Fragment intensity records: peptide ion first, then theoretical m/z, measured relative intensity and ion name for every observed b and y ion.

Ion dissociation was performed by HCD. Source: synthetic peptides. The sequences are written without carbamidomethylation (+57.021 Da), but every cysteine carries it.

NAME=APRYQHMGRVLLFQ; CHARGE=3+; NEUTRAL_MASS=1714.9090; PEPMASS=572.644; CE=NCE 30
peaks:
963.5444, 7 = y8
832.5040, 10 = y7
822.9432, 2 = y13++
785.4272, 71 = b13++
753.3791, 5 = b6
711.8930, 100 = b12++
655.3510, 34 = b11++
616.3202, 9 = b5
598.8089, 5 = b10++
550.8053, 2 = y9++
549.2747, 6 = b9++
488.2616, 1 = b4
482.2758, 1 = y8++
471.2242, 1 = b8++
442.7134, 5 = b7++
407.2289, 1 = y3
377.1932, 17 = b6++
325.1983, 1 = b3
308.6637, 1 = b5++
294.1448, 26 = y2
147.0764, 71 = y1

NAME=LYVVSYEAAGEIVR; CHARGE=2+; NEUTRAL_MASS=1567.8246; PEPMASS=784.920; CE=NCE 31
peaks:
1292.6844, 22 = y12
1193.6161, 59 = y11
1094.5476, 96 = y10
1007.5156, 44 = y9
844.4523, 44 = y8
715.4097, 32 = y7
644.3726, 10 = y6
597.3117, 9 = y11++
573.3355, 15 = y5
475.2915, 10 = b4
376.2231, 41 = b3
277.1547, 100 = b2
175.1190, 27 = y1

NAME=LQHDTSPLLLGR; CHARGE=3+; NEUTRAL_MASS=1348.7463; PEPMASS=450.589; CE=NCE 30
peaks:
1005.5364, 2 = b9
971.5520, 1 = y9
892.4523, 15 = b8
856.5251, 1 = y8
779.3682, 3 = b7
755.4774, 1 = y7
682.3155, 29 = b6
668.4454, 21 = y6
595.2834, 5 = b5
571.3926, 30 = y5
554.8091, 1 = y10++
503.2718, 1 = b9++
494.2358, 5 = b4
458.3085, 100 = y4
446.7298, 2 = b8++
390.1878, 11 = b7++
379.2088, 4 = b3
345.2245, 61 = y3
341.6614, 2 = b6++
334.7263, 17 = y6++
298.1454, 1 = b5++
247.6215, 1 = b4++
242.1499, 2 = b2
232.1404, 23 = y2
229.6579, 2 = y4++
175.1190, 9 = y1
173.1159, 1 = y3++

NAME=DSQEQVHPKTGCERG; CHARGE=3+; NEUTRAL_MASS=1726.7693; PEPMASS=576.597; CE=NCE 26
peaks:
904.4305, 10 = y8
824.3533, 7 = b7
763.3624, 46 = y13++
699.3331, 100 = y12++
679.2828, 5 = y6
634.8118, 29 = y11++
570.7826, 9 = y10++
521.2484, 22 = y9++
460.1674, 9 = b4
452.7189, 35 = y8++
203.0663, 16 = b2

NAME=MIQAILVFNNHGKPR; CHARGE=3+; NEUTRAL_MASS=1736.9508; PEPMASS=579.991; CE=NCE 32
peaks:
1294.7379, 8 = y11
1181.6538, 25 = y10
1068.5697, 40 = y9
969.5013, 69 = y8
822.4329, 31 = y7
803.9625, 11 = y14++
747.4204, 82 = y13++
708.3900, 14 = y6
683.3911, 91 = y12++
647.8726, 73 = y11++
594.3470, 15 = y5
591.3306, 100 = y10++
557.3116, 5 = b5
534.7885, 77 = y9++
485.2543, 63 = y8++
457.2881, 25 = y4
444.2275, 23 = b4
411.7201, 12 = y7++
400.2667, 7 = y3
373.1904, 36 = b3
354.6986, 2 = y6++
297.6772, 5 = y5++
272.1717, 40 = y2
245.1318, 35 = b2
175.1190, 4 = y1

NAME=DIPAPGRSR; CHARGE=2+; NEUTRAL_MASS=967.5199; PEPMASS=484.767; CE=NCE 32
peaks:
794.4155, 1 = b8
740.4162, 14 = y7
707.3835, 1 = b7
643.3634, 4 = y6
572.3263, 11 = y5
475.2736, 1 = y4
427.2538, 61 = y8++
418.2521, 1 = y3
397.2082, 1 = b4
370.7117, 100 = y7++
326.1711, 2 = b3
322.1854, 2 = y6++
286.6668, 12 = y5++
262.1510, 1 = y2
229.1183, 3 = b2
175.1190, 2 = y1

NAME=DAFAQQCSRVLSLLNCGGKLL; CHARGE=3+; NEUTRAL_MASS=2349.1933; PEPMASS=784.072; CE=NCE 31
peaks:
1276.6102, 9 = b11
1187.6816, 8 = y11
1163.5262, 15 = b10
1110.0566, 12 = b20++
1082.5719, 26 = y19++
1074.5975, 43 = y10
1064.4578, 10 = b9
1009.0377, 96 = y18++
987.5656, 17 = y9
973.5192, 70 = y17++
932.4456, 5 = b16++
909.4899, 62 = y16++
874.4815, 45 = y8
845.4606, 40 = y15++
765.4453, 14 = y14++
761.3975, 68 = y7
682.3248, 22 = b12++
661.2940, 10 = b6
647.3545, 24 = y6
638.8088, 8 = b11++
582.2667, 34 = b10++
533.2354, 33 = b5
532.7325, 68 = b9++
487.3239, 23 = y5
437.7444, 4 = y8++
430.3024, 6 = y4
405.1768, 39 = b4
373.2809, 8 = y3
334.1397, 100 = b3
245.1860, 31 = y2
187.0713, 39 = b2
132.1019, 18 = y1

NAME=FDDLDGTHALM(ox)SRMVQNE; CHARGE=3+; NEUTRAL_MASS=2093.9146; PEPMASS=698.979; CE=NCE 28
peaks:
1194.5605, 16 = y10
1123.5234, 15 = y9
1010.4394, 10 = y8
974.4380, 54 = b17++
974.4304, 54 = y17++
917.4166, 83 = b16++
916.9169, 61 = y16++
863.4040, 16 = y7
859.4034, 27 = y15++
803.8531, 27 = b14++
802.8614, 36 = y14++
745.3480, 24 = y13++
666.3134, 13 = y11++
606.2406, 5 = b5
562.2654, 6 = y9++
491.2137, 5 = b4
486.7065, 6 = b9++
390.1619, 9 = y3
378.1296, 100 = b3
263.1026, 82 = b2
262.1034, 34 = y2
148.0604, 29 = y1

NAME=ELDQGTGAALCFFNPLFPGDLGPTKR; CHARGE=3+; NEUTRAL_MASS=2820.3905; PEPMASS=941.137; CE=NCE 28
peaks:
1705.9060, 2 = y15
1558.8376, 3 = y14
1524.6787, 4 = b14
1411.7692, 8 = y13
1410.6359, 2 = b13
1297.7263, 31 = y12
1290.1392, 14 = y24++
1263.5674, 3 = b12
1232.6257, 7 = y23++
1200.6736, 5 = y11
1168.5964, 41 = y22++
1140.0857, 14 = y21++
1116.4990, 3 = b11
1089.5619, 38 = y20++
1087.5895, 22 = y10
1061.0511, 9 = y19++
1025.5326, 26 = y18++
990.0140, 18 = y17++
956.4683, 4 = b10
940.5211, 100 = y9
933.4720, 19 = y16++
853.4567, 8 = y15++
843.3843, 6 = b9
786.4468, 2 = y7
779.9225, 6 = y14++
772.3472, 5 = b8
706.3882, 10 = y13++
701.3101, 1 = b7
671.4199, 20 = y6
649.3668, 28 = y12++
644.2886, 4 = b6
558.3358, 10 = y5
544.2984, 18 = y10++
543.2409, 4 = b5
501.3144, 5 = y4
486.2195, 7 = b4
470.7642, 57 = y9++
358.1609, 8 = b3
336.2136, 5 = y6++
243.1339, 13 = b2
175.1190, 7 = y1

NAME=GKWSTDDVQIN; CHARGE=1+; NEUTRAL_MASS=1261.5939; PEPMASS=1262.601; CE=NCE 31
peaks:
1130.5476, 95 = b10
1077.4847, 10 = y9
1017.4636, 100 = b9
889.4050, 89 = b8
790.3366, 83 = b7
703.3257, 12 = y6
675.3097, 66 = b6
560.2827, 20 = b5
459.2350, 28 = b4
374.2034, 11 = y3
372.2030, 26 = b3
186.1237, 27 = b2